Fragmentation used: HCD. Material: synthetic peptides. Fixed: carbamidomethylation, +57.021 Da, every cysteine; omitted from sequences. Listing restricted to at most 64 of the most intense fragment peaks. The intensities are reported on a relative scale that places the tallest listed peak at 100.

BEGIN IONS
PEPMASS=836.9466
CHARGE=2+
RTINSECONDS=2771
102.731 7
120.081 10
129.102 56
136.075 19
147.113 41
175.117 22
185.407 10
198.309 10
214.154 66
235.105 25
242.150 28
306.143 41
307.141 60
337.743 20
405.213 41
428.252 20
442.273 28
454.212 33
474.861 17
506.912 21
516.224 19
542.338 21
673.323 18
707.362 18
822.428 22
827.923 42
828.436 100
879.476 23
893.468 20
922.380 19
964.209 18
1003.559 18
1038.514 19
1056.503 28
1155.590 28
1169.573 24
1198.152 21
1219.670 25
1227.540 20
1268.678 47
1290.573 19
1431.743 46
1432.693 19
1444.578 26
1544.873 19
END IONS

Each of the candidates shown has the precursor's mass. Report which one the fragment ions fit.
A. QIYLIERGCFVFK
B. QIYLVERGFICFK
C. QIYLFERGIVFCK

C = QIYLFERGIVFCK. Matched fragment ions of the b and y series: 6 for A, 8 for B and 10 for C.

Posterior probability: 0.99
Interpreted peaks: 828.436 -> precursor-NH3^2+ | 214.154 -> a2 | 307.141 -> y2 | 129.102 -> y1-H2O | 1268.678 -> y10 | 1431.743 -> y11 | 147.113 -> y1 | 405.213 -> b3 | 454.212 -> y3 | 242.150 -> b2 | 1155.590 -> y9 | 1219.670 -> b10 | 879.476 -> y7 | 136.075 -> imm Y | 707.362 -> y11-H2O^2+ | 120.081 -> imm F